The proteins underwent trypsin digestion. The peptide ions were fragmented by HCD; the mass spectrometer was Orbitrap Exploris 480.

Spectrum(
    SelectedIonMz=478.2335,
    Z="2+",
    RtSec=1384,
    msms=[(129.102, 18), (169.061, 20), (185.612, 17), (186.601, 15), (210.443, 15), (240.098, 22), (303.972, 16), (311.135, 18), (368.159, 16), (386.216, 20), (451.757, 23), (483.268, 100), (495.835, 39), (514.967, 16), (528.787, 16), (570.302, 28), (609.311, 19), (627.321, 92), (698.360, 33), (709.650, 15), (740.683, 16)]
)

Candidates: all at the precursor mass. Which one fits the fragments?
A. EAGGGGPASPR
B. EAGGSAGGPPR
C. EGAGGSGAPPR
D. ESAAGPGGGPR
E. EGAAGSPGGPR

E
b and y ions matched: 1 for A, 2 for B, 1 for C, 1 for D and 5 for E.

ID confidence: very high
Peaks accounted for:
483.268 y5
627.321 y7
698.360 y8
570.302 y6
240.098 b3-H2O
169.061 b2-H2O
386.216 y4
609.311 y7-H2O
311.135 b4-H2O
368.159 b5-H2O